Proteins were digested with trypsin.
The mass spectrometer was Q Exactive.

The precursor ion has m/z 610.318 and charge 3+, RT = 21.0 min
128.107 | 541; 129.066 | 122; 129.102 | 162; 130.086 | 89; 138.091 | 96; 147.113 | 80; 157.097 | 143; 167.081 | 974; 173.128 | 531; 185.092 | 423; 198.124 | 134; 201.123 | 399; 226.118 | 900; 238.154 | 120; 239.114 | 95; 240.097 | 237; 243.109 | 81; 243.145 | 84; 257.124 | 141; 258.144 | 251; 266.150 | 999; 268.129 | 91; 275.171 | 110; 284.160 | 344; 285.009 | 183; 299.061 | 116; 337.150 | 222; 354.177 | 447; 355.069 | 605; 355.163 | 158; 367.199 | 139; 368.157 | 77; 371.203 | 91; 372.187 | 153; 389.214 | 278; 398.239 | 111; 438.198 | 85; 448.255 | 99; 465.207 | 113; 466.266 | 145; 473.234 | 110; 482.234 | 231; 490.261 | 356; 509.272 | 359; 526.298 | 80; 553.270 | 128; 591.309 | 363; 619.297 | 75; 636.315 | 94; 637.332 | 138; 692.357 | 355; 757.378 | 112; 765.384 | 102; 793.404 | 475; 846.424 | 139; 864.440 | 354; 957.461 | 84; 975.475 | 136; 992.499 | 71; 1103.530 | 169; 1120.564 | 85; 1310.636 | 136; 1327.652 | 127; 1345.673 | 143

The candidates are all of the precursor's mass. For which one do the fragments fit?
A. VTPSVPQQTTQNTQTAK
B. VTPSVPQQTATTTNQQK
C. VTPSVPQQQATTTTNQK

Option: C; peptide: VTPSVPQQQATTTTNQK.

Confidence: 99%
Peak assignments:
  147.113 y1
  275.171 y2
  138.091 y2++
  389.214 y3
  490.261 y4
  591.309 y5
  692.357 y6
  793.404 y7
  864.440 y8
  992.499 y9
  1120.564 y10
  1345.673 y12
  201.123 b2
  129.102 y1-H2O
  130.086 y1-NH3
  258.144 y2-NH3
  371.203 y3-H2O
  372.187 y3-NH3
  473.234 y4-NH3
  846.424 y8-H2O
  975.475 y9-NH3
  1103.530 y10-NH3
  1327.652 y12-H2O
  757.378 y14-H2O++
  367.199 b4-H2O
  466.266 b5-H2O
  173.128 a2
  266.150 int(PSV-H2O)
  284.160 int(PSV)
  354.177 int(PQQ)
  482.234 int(PQQQ)
  509.272 int(PSVPQ)
  553.270 int(PQQQA)
  637.332 int(PSVPQQ)